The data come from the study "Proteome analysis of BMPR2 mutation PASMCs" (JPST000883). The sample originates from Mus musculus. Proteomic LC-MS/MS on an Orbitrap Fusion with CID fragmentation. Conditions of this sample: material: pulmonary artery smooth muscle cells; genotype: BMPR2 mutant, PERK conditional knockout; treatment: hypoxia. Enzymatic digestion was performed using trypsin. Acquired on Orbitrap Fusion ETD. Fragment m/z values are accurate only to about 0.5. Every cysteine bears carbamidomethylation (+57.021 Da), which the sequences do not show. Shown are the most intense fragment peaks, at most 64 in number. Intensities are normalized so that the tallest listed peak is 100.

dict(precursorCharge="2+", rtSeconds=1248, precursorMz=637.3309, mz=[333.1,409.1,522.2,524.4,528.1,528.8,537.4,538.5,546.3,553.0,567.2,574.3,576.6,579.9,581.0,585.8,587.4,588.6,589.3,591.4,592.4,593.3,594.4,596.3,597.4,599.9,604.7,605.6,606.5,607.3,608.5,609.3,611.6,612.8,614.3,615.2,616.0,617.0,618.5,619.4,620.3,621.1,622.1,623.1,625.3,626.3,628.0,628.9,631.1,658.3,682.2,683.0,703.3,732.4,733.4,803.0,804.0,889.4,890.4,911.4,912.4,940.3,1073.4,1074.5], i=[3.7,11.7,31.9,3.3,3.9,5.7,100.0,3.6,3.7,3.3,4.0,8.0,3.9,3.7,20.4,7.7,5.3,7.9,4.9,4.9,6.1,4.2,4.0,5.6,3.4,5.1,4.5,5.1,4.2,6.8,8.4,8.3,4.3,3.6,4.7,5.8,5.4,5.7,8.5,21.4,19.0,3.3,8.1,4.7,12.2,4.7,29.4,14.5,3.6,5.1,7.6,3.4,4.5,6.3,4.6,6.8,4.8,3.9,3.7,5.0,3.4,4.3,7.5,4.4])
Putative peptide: LSPSWESSKPR
ID confidence: high
Error: +0.8 ppm
Share of listed intensity explained: 31%
Cleavages seen: 5 of 10
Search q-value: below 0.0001
Protein's organism: Mus musculus
Order not fixed by the main ion series: P3-S4, S7-R11
Labelled peaks: 537.4 [y(9)++], 628.0 [parent-H2O++], 581.0 [y(10)++], 574.3 [y(5)], 703.3 [y(6)], 889.4 [y(7)]